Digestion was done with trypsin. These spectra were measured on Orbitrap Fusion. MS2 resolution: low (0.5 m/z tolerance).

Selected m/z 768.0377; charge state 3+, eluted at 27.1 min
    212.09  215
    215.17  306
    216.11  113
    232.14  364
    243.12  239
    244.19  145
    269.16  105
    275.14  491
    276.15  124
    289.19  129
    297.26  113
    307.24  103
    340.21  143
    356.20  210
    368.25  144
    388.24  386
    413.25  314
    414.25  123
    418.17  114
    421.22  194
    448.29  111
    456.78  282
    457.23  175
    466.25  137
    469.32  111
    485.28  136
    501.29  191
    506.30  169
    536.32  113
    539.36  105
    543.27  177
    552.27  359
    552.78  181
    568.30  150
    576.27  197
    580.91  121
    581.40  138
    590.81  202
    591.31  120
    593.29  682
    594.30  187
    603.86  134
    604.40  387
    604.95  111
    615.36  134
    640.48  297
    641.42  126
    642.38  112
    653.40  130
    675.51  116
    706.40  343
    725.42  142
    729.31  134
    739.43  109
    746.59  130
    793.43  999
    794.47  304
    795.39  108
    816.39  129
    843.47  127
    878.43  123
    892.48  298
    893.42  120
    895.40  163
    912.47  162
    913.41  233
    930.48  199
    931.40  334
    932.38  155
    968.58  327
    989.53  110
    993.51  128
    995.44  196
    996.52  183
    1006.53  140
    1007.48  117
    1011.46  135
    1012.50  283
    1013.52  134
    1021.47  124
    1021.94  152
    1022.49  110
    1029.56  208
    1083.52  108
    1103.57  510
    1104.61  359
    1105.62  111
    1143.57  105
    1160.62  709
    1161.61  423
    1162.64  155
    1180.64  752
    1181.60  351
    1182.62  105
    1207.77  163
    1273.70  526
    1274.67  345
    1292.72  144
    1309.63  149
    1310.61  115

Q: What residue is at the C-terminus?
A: Lysine, i.e. K.

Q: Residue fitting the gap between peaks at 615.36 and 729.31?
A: The observed gap, 113.95, agrees with the residue mass of asparagine (N), 114.04.

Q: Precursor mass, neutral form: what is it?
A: The value is 2301.091 Da, the product of (m/z − 1.00728) and 3.

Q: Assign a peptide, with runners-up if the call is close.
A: NC(cam)IINNNSVIGPNVSIGDNC(cam)K
Confidence: confident

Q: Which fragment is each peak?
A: b2 275.14, y2-H2O 289.19, y2 307.24, b3 388.24, y3 421.22, b4 501.29, y4 536.32, y10²⁺ 552.27, y5-NH3 576.27, y11²⁺ 580.91, y5 593.29, y5+i 594.30, b5 615.36, y6 706.40, b6 729.31, b14-H2O²⁺ 746.59, y7 793.43, y7+i 794.47, b7 843.47, y8 892.48, y8+i 893.42, b8-H2O 912.47, b8-NH3 913.41, b8 930.48, y9-NH3 or b19-H2O²⁺ 989.53, y9 1006.53, b9-NH3 1012.50, b9-NH3+i 1013.52, b9 1029.56, y10 1103.57, y10+i 1104.61, y11 1160.62, y11+i 1161.61, y12 1273.70, y12+i 1274.67

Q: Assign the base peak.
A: m/z 793.43 is due to y7, that is, the last 7 residues (SIGDNCK), charge 1+.

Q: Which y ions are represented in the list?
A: y2, y3, y4, y5, y6, y7, y8, y9, y10, y11 and y12.